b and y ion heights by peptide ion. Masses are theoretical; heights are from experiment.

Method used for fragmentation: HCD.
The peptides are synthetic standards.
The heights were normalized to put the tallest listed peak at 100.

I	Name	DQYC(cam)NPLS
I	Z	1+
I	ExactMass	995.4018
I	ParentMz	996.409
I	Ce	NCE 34
m/z	RelativeIntensity	annotation
219.13	5	y2
244.09	100	b2
316.19	44	y3
407.16	31	b3
430.23	10	y4
567.19	6	b4
681.23	2	b5
778.28	3	b6

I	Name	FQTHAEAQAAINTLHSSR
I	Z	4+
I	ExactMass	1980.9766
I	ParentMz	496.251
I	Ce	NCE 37
m/z	RelativeIntensity	annotation
175.12	49	y1
243.62	23	y4^2+
262.15	9	y2
276.13	17	b2
349.18	52	y3
357.66	10	b6^2+
393.18	8	b7^2+
407.71	21	y7^2+
457.21	11	b8^2+
464.25	21	y8^2+
486.24	100	y4
499.77	17	y9^2+
514.24	9	b4
535.29	10	y10^2+
585.28	10	b5
599.32	44	y11^2+
599.33	44	y5
700.37	50	y6
714.32	25	b6
785.36	22	b7
814.42	95	y7
913.42	10	b8
927.50	22	y8
998.54	15	y9

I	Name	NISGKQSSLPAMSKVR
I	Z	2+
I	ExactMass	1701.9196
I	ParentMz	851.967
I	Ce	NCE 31
m/z	RelativeIntensity	annotation
175.12	14	y1
228.13	32	b2
274.19	4	y2
315.17	9	b3
372.19	3	b4
402.28	4	y3
489.31	9	y4
500.28	6	b5
602.33	4	y11^2+
620.35	6	y5
628.34	20	b6
666.38	14	y12^2+
691.39	4	y6
694.89	19	y13^2+
715.37	7	b7
715.38	7	b14^2+
738.40	60	y14^2+
788.44	100	y7
794.95	8	y15^2+
802.41	3	b8
901.53	19	y8
915.49	10	b9
988.56	28	y9
1075.59	62	y10
1203.65	58	y11
1214.62	2	b12
1301.65	2	b13
1331.75	6	y12
1388.77	13	y13
1475.80	19	y14
1528.82	2	b15

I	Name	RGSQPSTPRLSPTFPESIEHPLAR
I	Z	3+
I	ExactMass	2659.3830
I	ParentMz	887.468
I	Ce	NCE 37
m/z	RelativeIntensity	annotation
175.12	81	y1
246.16	12	y2
301.16	7	b3
359.24	5	y3
429.22	27	b4
456.29	50	y4
484.26	30	b9^2+
574.81	19	y10^2+
584.32	5	b11^2+
593.35	91	y5
613.31	10	b6
648.34	5	y11^2+
683.37	14	b13^2+
714.35	46	b7
722.39	18	y6
756.90	22	b14^2+
811.41	6	b8
835.48	12	y7
847.45	8	y15^2+
869.95	27	b16^2+
913.46	16	b17^2+
922.51	44	y8
925.50	7	y16^2+
970.01	15	b18^2+
974.03	9	y17^2+
1034.53	100	b19^2+
1051.55	14	y9
1103.06	30	b20^2+
1116.59	20	y20^2+
1148.61	88	y10
1224.14	8	y22^2+
1243.64	9	b23^2+
1252.65	28	y23^2+
1295.67	16	y11
1493.77	22	y13
1580.81	9	y14
1693.89	6	y15

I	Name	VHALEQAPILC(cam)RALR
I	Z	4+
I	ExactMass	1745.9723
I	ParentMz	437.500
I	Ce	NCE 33
m/z	RelativeIntensity	annotation
175.12	9	y1
237.13	10	b2
258.17	1	y4^2+
275.65	2	b5^2+
288.20	1	y2
308.17	15	b3
333.54	10	y8^3+
338.19	1	y5^2+
339.68	2	b6^2+
359.24	1	y3
394.73	14	y6^2+
421.26	10	b4
451.27	15	y7^2+
499.80	100	y8^2+
504.29	1	y13^3+
535.32	12	y9^2+
536.81	1	b10^2+
550.30	14	b5
599.35	2	y10^2+
663.87	1	y11^2+
675.37	1	y5
678.36	10	b6
749.39	1	b7
788.46	1	y6
824.46	2	y14^2+
901.54	1	y7

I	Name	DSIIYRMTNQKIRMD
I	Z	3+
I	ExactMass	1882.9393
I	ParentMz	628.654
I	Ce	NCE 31
m/z	RelativeIntensity	annotation
134.04	1	y1
203.07	12	b2
265.09	1	y2
316.15	11	b3
331.69	2	y5^2+
374.70	1	b6^2+
395.72	1	y6^2+
421.19	4	y3
429.23	2	b4
452.74	1	y7^2+
503.26	1	y8^2+
534.27	15	y4
568.78	1	y9^2+
646.83	9	y10^2+
662.37	10	y5
728.36	63	y11^2+
732.39	1	b12^2+
748.40	1	b6
784.91	100	y12^2+
790.42	3	y6
841.45	24	y13^2+
879.44	2	b7
884.96	2	y14^2+
904.47	2	y7
980.49	1	b8
1005.51	1	y8
1094.53	2	b9
1136.56	1	y9
1222.59	1	b10

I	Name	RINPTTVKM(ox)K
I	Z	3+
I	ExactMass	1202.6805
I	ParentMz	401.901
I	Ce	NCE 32
m/z	RelativeIntensity	annotation
147.11	8	y1
261.16	2	y4^2+
270.19	10	b2
291.67	2	b5^2+
294.15	20	y2
311.68	2	y5^2+
384.24	100	b3
410.73	2	y7^2+
422.24	14	y3
521.31	7	y4
582.34	4	b5
622.36	13	y5
683.38	3	b6

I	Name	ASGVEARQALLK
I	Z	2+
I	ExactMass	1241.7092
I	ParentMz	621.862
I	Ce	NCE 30
m/z	RelativeIntensity	annotation
147.11	59	y1
159.08	8	b2
216.10	6	b3
260.20	51	y2
315.17	7	b4
373.28	10	y3
400.21	7	b8^2+
435.73	24	b9^2+
444.21	4	b5
444.32	4	y4
464.78	5	y8^2+
492.27	16	b10^2+
514.32	7	y9^2+
542.83	32	y10^2+
548.81	4	b11^2+
572.38	3	y5
586.34	29	y11^2+
671.35	4	b7
728.48	4	y6
799.41	3	b8
870.44	34	b9
928.56	30	y8
983.53	100	b10
1027.63	2	y9
1084.65	13	y10
1096.61	71	b11

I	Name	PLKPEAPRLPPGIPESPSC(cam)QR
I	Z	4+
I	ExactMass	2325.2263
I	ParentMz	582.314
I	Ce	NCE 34
m/z	RelativeIntensity	annotation
175.12	28	y1
211.14	54	b2
303.18	5	y2
324.15	47	y5^2+
339.24	32	b3
367.23	5	b10^3+
367.67	13	y6^2+
463.21	10	y3
480.71	79	y8^2+
501.81	4	b9^2+
550.24	27	y4
550.33	6	b10^2+
564.29	7	y15^3+
627.37	76	b12^2+
636.37	6	b6
647.29	100	y5
675.36	4	b19^3+
683.91	67	b13^2+
734.33	87	y6
863.37	38	y7
960.42	33	y8
1002.61	7	b9
1253.74	10	b12

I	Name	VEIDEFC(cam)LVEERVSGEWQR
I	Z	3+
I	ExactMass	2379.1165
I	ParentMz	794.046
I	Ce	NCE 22
m/z	RelativeIntensity	annotation
175.12	5	y1
229.12	82	b2
342.20	15	b3
457.23	8	b4
509.26	3	y8^2+
573.79	6	y9^2+
586.27	8	b5
638.31	15	y10^2+
675.32	2	y5
687.84	11	y11^2+
733.34	4	b6
744.38	14	y12^2+
760.36	3	b12^2+
762.35	8	y6
809.89	3	b13^2+
824.40	27	y13^2+
893.37	2	b7
897.93	37	y14^2+
962.45	21	y15^2+
1019.97	69	y16^2+
1076.51	100	y17^2+
1105.52	2	b9
1141.03	10	y18^2+

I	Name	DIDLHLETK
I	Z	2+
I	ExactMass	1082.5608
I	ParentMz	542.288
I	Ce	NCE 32
m/z	RelativeIntensity	annotation
147.11	20	y1
229.12	42	b2
248.16	54	y2
314.18	13	y5^2+
344.15	45	b3
370.72	14	y6^2+
377.20	14	y3
428.23	28	y7^2+
457.23	3	b4
484.77	14	y8^2+
490.29	38	y4
594.29	23	b5
627.35	56	y5
707.37	14	b6
740.43	29	y6
836.41	18	b7
855.46	100	y7
937.46	3	b8

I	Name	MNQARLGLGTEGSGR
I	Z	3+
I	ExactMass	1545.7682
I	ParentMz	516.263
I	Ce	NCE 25
m/z	RelativeIntensity	annotation
175.12	2	y1
232.14	2	y2
246.09	18	b2
253.12	1	y5^2+
301.15	2	b5^2+
303.65	7	y6^2+
319.17	4	y3
332.16	3	y7^2+
357.69	2	b6^2+
374.15	6	b3
376.19	32	y4
386.20	7	b7^2+
388.70	2	y8^2+
442.74	5	b8^2+
471.25	5	b9^2+
505.24	28	y5
521.78	3	b10^2+
551.80	11	y11^2+
586.30	2	b11^2+
587.32	52	y12^2+
601.29	3	b5
606.28	12	y6
651.35	100	y13^2+
663.31	35	y7
708.37	94	y14^2+
714.37	6	b6
771.39	11	b7
776.39	3	y8
833.41	4	y9
884.48	8	b8
941.50	6	b9
946.50	2	y10
1042.55	2	b10

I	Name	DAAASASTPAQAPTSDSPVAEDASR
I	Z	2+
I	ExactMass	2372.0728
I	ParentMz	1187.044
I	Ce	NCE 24
m/z	RelativeIntensity	annotation
175.12	6	y1
187.07	2	b2
258.11	9	b3
262.15	7	y2
329.15	12	b4
333.19	11	y3
416.18	11	b5
448.22	17	y4
487.21	24	b6
574.25	13	b7
577.26	12	y5
648.29	22	y6
666.31	1	y13^2+
675.29	25	b8
747.36	1	y7
765.86	1	y15^2+
772.35	1	b9
801.37	1	y16^2+
843.38	5	b10
844.42	22	y8
849.90	41	y17^2+
900.42	15	y18^2+
931.45	21	y9
943.94	8	y19^2+
971.44	12	b11
979.46	7	y20^2+
1022.97	10	y21^2+
1042.48	39	b12
1046.47	7	y10
1058.49	7	y22^2+
1094.01	3	y23^2+
1129.53	1	y24^2+
1133.51	8	y11
1139.53	1	b13
1234.55	3	y12
1240.58	2	b14
1327.61	1	b15
1331.61	100	y13
1402.64	44	y14
1442.64	2	b16
1529.67	3	b17
1530.70	10	y15
1601.74	3	y16
1698.79	81	y17
1725.79	2	b19
1796.83	1	b20
1799.84	7	y18
1886.87	8	y19
1925.87	1	b21
1957.91	2	y20